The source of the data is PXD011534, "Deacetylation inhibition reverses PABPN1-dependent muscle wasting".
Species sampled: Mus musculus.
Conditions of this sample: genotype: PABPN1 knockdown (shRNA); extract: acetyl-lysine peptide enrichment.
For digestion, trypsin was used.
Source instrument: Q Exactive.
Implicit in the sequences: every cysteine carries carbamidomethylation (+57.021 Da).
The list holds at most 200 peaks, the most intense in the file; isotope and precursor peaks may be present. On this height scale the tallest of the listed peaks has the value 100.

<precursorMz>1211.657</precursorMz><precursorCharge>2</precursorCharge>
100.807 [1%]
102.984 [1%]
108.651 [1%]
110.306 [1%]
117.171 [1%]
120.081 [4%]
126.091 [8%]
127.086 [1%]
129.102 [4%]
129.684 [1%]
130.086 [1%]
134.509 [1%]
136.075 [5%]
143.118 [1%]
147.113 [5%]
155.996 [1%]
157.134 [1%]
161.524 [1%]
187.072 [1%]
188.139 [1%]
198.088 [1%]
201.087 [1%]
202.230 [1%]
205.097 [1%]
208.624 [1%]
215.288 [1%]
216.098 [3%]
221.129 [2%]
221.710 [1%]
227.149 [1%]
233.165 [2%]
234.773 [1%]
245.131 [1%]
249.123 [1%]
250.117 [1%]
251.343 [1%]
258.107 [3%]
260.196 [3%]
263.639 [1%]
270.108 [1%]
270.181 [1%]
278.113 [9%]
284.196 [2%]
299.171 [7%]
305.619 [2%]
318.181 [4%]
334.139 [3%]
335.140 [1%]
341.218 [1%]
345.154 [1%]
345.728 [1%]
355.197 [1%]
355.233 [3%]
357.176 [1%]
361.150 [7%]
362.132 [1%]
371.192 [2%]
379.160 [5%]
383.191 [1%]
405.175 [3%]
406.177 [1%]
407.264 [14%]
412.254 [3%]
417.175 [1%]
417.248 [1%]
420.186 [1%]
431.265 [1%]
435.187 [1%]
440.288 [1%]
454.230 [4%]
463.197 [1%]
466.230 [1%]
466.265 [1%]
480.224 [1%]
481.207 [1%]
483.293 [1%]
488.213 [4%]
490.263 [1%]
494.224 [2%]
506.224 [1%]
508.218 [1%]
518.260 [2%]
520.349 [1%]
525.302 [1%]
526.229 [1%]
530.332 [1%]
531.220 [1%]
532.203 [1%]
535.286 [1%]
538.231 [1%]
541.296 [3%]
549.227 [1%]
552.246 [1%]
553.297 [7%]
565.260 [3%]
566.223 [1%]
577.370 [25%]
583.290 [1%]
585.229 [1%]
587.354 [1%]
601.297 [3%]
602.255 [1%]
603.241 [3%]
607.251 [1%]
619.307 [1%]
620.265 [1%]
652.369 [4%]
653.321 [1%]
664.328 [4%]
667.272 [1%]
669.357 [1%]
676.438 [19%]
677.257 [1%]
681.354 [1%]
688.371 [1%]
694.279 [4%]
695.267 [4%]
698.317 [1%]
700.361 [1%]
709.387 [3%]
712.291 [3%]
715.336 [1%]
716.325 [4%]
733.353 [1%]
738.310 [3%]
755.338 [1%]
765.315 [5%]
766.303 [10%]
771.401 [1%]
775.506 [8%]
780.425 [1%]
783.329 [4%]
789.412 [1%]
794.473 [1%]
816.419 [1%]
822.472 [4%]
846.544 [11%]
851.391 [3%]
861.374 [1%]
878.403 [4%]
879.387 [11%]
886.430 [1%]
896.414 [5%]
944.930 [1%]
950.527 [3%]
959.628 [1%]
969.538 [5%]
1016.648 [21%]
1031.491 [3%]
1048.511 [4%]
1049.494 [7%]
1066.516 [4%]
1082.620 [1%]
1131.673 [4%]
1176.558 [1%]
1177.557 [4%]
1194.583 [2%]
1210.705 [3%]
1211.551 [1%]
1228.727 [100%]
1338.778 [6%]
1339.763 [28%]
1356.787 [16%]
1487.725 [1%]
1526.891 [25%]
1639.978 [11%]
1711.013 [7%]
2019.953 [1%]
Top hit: YNTFGEALK[+42.0106]QPDGIAVVGIFLK - 0.99
Modifications: acetylation on K9
Calculated mass: 2421.2944 Da
Explained intensity: 80%
Cleavages seen: 19 of 21
From protein: Carbonic anhydrase 3 (Ca3, P16015)
Protein positions: 127-148
Organism: Mus musculus
Stretches of unproven order: Y1-N2, G5-E6
Annotated peaks:
- y1 +K, 147.113
- y2 +L, 260.196
- y3 +F, 407.264
- y4 +I, 520.349
- y5 +G, 577.370
- y6 +V, 676.438
- y7 +V, 775.506
- y8 +A, 846.544
- y9 +I, 959.628
- y10 +G, 1016.648
- y11 +D, 1131.673
- y12 +P, 1228.727
- y13 +Q, 1356.787
- y14 +K[+42.0106], 1526.891
- y15 +L, 1639.978
- y16 +A, 1711.013
- b2 +YN, 278.113
- b3 +T, 379.160
- b4 +F, 526.229
- b6 +GE, 712.291
- b7 +A, 783.329
- b8 +L, 896.414
- b9 +K[+42.0106], 1066.516
- b10 +Q, 1194.583
- y1-18, 129.102
- y1-17, 130.086
- y13-18, 1338.778
- y13-17, 1339.763
- b3-18, 361.150
- b3-17, 362.132
- b4-18, 508.218
- b5-17, 566.223
- b6-18, 694.279
- b6-17, 695.267
- b7-18, 765.315
- b7-17, 766.303
- b8-18, 878.403
- b8-17, 879.387
- b9-18, 1048.511
- b9-17, 1049.494
- b10-18, 1176.558
- b10-17, 1177.557
- a2, 250.117
- a7, 755.338
- internal GE, 187.072
- internal NT-18, 198.088
- internal EA, 201.087
- internal FG, 205.097
- internal NT, 216.098
- internal TF-28, 221.129
- internal TF, 249.123
- internal GEA, 258.107
- internal PDG, 270.108
- internal AVV, 270.181
- internal LK[+42.0106], 284.196
- internal K[+42.0106]Q, 299.171
- internal GIF, 318.181
- internal FGE, 334.139
- internal GIAV, 341.218
- internal ALK[+42.0106], 355.233
- internal DGIA, 357.176
- internal GEAL, 371.192
- internal PDGI, 383.191
- internal FGEA, 405.175
- internal LK[+42.0106]Q, 412.254
- internal VGIF, 417.248
- internal NTFG, 420.186
- internal GIFL, 431.265
- internal TFGE, 435.187
- internal PDGIA, 454.230
- internal ALK[+42.0106]Q, 483.293
- internal PDGIAV, 553.297
- F immonium, 120.081
- K(ac)-17 immonium, 126.091
- Y immonium, 136.075
- K(ac) immonium, 143.118
- internal FGE isotope, 335.140
- internal FGEA isotope, 406.177